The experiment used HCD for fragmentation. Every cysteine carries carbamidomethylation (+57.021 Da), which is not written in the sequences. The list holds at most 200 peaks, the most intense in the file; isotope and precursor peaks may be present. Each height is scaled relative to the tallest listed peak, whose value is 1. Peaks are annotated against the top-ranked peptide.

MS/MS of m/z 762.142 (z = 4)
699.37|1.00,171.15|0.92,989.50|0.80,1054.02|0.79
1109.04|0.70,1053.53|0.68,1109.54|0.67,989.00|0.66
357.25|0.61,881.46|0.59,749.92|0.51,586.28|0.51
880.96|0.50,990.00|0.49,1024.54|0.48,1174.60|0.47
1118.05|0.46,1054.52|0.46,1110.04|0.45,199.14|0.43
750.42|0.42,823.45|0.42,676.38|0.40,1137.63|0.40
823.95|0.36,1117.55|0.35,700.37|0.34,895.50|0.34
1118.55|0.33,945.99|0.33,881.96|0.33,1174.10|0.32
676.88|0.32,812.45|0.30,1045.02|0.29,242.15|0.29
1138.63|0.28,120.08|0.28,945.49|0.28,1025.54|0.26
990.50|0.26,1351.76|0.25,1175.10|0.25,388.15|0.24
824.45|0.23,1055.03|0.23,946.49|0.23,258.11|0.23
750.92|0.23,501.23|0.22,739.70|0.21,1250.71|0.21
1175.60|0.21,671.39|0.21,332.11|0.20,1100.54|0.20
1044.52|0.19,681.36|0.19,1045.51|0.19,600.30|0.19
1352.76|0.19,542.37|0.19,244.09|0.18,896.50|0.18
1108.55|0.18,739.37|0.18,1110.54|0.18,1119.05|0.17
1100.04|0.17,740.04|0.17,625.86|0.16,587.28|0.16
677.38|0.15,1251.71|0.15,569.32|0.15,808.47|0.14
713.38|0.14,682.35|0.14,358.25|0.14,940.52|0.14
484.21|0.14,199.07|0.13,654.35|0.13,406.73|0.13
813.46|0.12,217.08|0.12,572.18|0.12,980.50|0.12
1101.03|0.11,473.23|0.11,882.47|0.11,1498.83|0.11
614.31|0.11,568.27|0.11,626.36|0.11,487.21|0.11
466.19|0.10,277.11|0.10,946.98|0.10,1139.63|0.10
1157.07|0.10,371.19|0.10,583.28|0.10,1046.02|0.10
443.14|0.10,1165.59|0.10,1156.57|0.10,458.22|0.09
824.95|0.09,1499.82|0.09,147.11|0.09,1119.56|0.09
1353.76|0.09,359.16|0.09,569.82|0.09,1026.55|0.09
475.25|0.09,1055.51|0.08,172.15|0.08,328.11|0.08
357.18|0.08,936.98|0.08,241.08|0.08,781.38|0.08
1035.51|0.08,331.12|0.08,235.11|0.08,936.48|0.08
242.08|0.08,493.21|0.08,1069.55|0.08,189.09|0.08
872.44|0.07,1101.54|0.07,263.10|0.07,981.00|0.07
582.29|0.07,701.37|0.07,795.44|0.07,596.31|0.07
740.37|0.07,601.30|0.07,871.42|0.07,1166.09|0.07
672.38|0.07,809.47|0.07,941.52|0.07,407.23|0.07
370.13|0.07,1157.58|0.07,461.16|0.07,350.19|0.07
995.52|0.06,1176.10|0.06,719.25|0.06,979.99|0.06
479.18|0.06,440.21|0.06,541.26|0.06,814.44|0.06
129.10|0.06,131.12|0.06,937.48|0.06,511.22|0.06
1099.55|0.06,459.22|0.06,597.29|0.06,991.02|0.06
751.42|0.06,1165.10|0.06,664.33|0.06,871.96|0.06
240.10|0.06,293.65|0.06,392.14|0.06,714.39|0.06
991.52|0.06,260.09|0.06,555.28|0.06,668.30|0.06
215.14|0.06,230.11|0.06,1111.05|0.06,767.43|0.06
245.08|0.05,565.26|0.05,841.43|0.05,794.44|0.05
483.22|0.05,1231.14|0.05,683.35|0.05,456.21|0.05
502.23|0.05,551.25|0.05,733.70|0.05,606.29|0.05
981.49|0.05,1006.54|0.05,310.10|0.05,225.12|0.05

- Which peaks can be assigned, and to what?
  y(1)+	147.11
y(3)+	357.25
y(5)+	542.37
y(7)+	808.47
y(8)+	895.50
y(9)+	1024.54
y(10)+	1137.63
y(10)++	569.32
y(11)+	1250.71
y(11)++	625.86
y(12)+	1351.76
y(12)++	676.38
y(13)+	1498.83
y(13)++	749.92
y(14)++	823.45
y(15)++	880.96
y(16)++	945.49
y(17)++	989.00
y(18)++	1053.53
y(19)++	1117.55
y(20)++	1174.10
b(2)+	199.14
b(5)+	458.22
b(6)+	586.28
b(7)+	699.37
b(8)+	812.45
b(9)+	940.52
b(10)+	1069.55
y(1)-H2O+	129.10
y(9)-H2O+	1006.54
y(14)-H2O++	814.44
y(15)-H2O++	871.96
y(15)-NH3++	872.44
y(16)-H2O++	936.48
y(17)-H2O++	979.99
y(18)-H2O++	1044.52
y(18)-NH3++	1045.02
y(19)-H2O++	1108.55
y(19)-NH3++	1109.04
y(20)-H2O++	1165.10
y(20)-NH3++	1165.59
b(5)-H2O+	440.21
b(6)-H2O+	568.27
b(7)-H2O+	681.36
b(8)-H2O+	794.44
a(2)+	171.15
int(ES-CO)	189.09
int(ES-H2O)	199.07
int(TL)	215.14
int(ES)	217.08
int(QE-CO)	230.11
int(DF-CO)	235.11
int(QE-H2O)	240.10
int(GSD-H2O)	242.08
int(QI)	242.15
int(DQ)	244.09
int(ED)	245.08
int(QE)	258.11
int(GSD)	260.09
int(DF)	263.10
int(SDQ)	331.12
int(SED)	332.11
int(VGSD)	359.16
int(LQE)	371.19
int(GSDQ)	388.15
int(EDF)	392.14
int(SEDF)	479.18
int(DFFT)	511.22
immonium F	120.08
a(2)+ M+1	172.15
y(3)+ M+1	358.25
b(5)+ M+1	459.22
y(10)++ M+1	569.82
b(6)+ M+1	587.28
y(11)++ M+1	626.36
y(12)++ M+1	676.88
y(12)++ M+2	677.38
b(7)+ M+1	700.37
b(7)+ M+2	701.37
y(13)++ M+1	750.42
y(13)++ M+2	750.92
y(13)++ M+3	751.42
y(7)+ M+1	809.47
b(8)+ M+1	813.46
y(14)++ M+1	823.95
y(14)++ M+2	824.45
y(14)++ M+3	824.95
y(15)++ M+1	881.46
y(15)++ M+2	881.96
y(15)++ M+3	882.47
y(8)+ M+1	896.50
y(16)-H2O++ M+1	936.98
y(16)-H2O++ M+2	937.48
b(9)+ M+1	941.52
y(16)++ M+1	945.99
y(16)++ M+2	946.49
y(17)++ M+1	989.50
y(17)++ M+2	990.00
y(17)++ M+3	990.50
y(9)+ M+1	1025.54
y(9)+ M+2	1026.55
y(18)-NH3++ M+1	1045.51
y(18)-NH3++ M+2	1046.02
y(18)++ M+1	1054.02
y(18)++ M+2	1054.52
y(18)++ M+3	1055.03
y(19)-NH3++ M+1	1109.54
y(19)-NH3++ M+2	1110.04
y(19)-NH3++ M+3	1110.54
y(19)++ M+1	1118.05
y(19)++ M+2	1118.55
y(19)++ M+3	1119.05
y(10)+ M+1	1138.63
y(10)+ M+2	1139.63
y(20)-NH3++ M+1	1166.09
y(20)++ M+1	1174.60
y(20)++ M+2	1175.10
y(20)++ M+3	1175.60
y(11)+ M+1	1251.71
y(12)+ M+1	1352.76
y(12)+ M+2	1353.76
y(13)+ M+1	1499.82

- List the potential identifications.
  VVGSDQILQESEDFFTLIESHEGKPLK (high, 99%)

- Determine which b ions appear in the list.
  b2, b5, b6, b7, b8, b9 and b10.

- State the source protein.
  Golgi reassembly-stacking protein 1 (GORASP1, Q9BQQ3), residues 136 to 162.